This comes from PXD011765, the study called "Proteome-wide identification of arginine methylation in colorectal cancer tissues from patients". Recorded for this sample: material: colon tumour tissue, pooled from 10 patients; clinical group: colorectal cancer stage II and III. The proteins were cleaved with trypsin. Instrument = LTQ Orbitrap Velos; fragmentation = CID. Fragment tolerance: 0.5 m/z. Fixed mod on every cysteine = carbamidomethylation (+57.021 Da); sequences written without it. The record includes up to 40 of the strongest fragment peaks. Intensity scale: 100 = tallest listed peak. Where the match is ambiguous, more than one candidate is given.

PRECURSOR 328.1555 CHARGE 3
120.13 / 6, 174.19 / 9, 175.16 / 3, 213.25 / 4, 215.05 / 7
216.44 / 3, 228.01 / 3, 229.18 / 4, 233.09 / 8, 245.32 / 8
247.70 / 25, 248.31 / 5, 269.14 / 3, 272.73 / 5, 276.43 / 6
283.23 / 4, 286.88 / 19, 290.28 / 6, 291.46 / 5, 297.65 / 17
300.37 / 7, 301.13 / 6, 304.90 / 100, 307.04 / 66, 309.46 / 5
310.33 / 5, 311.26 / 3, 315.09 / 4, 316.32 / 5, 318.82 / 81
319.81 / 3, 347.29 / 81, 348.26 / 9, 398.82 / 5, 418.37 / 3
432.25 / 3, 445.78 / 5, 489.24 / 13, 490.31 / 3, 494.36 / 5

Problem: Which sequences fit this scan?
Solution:
  M(+15.99)R(+14.02)GGGFGDR - 99%

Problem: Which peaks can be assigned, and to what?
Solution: {"y6++": 304.90, "y3 or a3": 347.29, "b6++": 318.82, "y4++": 247.70, "b5": 489.24, "y3++": 174.19, "y4": 494.36, "b4": 432.25, "b5 M+1": 490.31}

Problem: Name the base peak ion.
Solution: The annotation at m/z 304.90 is y6++, which stands for the last 6 residues (GGFGDR), charge 2+.

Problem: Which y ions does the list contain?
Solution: y3, y4 and y6.

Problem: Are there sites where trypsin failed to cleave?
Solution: There are none.

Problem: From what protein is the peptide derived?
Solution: Probable ATP-dependent RNA helicase DDX17 (DDX17, Q92841), residues 80 to 88.